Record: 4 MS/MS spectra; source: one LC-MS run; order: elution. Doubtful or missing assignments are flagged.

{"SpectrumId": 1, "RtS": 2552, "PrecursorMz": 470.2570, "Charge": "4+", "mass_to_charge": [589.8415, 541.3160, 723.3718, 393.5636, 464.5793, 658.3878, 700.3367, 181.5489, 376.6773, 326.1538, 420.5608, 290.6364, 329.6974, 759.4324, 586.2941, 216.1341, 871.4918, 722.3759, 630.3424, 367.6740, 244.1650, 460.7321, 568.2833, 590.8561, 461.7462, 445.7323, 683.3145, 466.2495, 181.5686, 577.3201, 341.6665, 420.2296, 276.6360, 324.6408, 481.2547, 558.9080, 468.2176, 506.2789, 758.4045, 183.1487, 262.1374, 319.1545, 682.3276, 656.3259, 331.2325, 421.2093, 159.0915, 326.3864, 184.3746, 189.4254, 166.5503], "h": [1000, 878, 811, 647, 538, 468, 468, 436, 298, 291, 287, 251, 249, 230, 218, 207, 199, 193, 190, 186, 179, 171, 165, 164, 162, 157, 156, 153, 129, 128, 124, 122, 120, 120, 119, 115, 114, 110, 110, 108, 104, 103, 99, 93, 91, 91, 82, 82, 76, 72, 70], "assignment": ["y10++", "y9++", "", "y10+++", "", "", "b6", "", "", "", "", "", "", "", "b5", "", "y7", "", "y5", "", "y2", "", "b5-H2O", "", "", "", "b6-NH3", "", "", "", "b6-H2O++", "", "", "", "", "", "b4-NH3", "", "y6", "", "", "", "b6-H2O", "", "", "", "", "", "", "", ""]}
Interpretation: QREATNPPIIQEEKPK [fairly high]
PTMs: none
Monoisotopic mass: 1877.0007 Da
Intensity explained: 39%
Species: Mus musculus
Measured neutral mass: 1876.999 Da
Termini: one end was not made by the enzyme
Residues the ladder does not order: Q1-T5, P8-I9, E12-K14, P15-K16

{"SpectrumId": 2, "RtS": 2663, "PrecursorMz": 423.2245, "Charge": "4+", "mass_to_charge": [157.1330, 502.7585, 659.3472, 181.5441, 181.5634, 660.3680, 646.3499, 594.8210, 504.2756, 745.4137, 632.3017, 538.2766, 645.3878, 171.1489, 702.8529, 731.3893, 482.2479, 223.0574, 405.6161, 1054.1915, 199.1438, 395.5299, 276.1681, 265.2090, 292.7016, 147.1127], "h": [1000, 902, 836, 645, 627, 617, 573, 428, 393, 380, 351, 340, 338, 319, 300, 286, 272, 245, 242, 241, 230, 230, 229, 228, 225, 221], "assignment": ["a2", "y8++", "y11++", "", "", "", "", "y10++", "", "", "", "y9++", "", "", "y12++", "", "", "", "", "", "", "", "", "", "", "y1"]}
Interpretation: ALTSELANARDESK(+57.02)K [very low] / ALTSELANARDE(+57.02)SKK [very low] / ALTSELANARD(+57.02)ESKK [very low]
The peaks do not settle the modification site.
Measured neutral mass: 1688.869 Da

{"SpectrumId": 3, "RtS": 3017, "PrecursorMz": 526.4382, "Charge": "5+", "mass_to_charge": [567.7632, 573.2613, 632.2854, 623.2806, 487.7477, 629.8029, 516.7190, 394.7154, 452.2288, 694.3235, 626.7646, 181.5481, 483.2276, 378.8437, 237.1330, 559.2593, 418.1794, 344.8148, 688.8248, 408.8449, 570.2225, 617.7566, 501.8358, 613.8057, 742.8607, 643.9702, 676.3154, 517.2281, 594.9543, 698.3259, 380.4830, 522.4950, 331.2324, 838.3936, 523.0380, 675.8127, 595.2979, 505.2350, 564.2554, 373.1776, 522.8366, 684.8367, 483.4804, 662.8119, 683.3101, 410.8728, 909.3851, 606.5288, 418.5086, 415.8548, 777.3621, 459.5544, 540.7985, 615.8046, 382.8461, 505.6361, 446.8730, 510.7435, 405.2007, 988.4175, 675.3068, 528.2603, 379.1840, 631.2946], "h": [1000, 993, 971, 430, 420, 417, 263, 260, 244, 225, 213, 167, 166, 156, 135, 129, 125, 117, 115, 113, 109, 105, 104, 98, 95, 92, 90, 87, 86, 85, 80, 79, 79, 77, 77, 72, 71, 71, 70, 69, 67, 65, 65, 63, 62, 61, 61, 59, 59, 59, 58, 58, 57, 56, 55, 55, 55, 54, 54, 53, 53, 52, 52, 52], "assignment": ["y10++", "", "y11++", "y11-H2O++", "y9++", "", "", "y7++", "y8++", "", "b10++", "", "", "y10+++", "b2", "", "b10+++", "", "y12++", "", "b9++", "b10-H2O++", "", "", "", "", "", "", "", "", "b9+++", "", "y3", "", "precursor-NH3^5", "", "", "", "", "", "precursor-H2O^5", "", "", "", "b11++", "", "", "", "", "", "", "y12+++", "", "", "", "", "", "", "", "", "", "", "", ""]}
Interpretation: VHKEC(+57.02)C(+57.02)H(+15.99)GDLLEC(+57.02)ADDRADLAK [very low]
Measured neutral mass: 2627.155 Da

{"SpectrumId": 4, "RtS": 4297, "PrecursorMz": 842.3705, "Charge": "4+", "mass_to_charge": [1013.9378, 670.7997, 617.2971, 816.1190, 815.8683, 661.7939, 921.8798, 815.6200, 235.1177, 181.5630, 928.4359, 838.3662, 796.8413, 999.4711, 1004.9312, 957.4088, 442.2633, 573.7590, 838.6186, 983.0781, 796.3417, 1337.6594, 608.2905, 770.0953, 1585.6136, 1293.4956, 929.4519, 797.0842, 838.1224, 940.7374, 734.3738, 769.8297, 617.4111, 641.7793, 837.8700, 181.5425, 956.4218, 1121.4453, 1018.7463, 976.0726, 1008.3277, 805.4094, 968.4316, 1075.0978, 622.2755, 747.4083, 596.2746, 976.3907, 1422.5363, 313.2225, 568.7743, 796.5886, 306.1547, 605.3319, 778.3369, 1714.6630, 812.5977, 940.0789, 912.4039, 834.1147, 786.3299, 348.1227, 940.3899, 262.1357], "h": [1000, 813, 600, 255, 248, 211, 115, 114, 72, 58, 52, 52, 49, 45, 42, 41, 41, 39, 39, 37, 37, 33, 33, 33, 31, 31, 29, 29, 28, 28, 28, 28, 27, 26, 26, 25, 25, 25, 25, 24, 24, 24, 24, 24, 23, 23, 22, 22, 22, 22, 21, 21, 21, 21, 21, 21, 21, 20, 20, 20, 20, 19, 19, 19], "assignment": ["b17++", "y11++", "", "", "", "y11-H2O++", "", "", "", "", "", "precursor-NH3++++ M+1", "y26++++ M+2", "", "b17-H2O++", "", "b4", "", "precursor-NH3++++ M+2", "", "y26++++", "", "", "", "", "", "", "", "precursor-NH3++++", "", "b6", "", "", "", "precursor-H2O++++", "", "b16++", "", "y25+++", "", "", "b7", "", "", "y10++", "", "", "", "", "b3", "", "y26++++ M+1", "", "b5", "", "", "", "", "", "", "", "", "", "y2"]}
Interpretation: LAKEYEATLEEC(+57.02)C(+57.02)AKDDPH(+15.99)AC(+57.02)YSTVFDK [very low] / LAKEYEATLEEC(+57.02)C(+57.02)AKDDP(+15.99)HAC(+57.02)YSTVFDK [very low]
The peaks do not settle the modification site.
Measured neutral mass: 3365.453 Da

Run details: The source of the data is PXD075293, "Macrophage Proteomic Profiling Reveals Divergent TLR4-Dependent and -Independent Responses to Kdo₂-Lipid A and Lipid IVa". Taxonomy: Mus musculus. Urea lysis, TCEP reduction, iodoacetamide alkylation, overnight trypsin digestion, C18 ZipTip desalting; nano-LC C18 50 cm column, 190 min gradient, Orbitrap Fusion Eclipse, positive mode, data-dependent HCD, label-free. The sample: strain: immortalized bone-marrow-derived macrophages (iBMDM); material: cells; genotype: AOAH knockout; treatment: Pam3CSK4 priming then transfected Kdo2-lipid A (double stimulation); time: 6 h priming then 24 h transfection. Digestion protease: trypsin. Fragmented using HCD.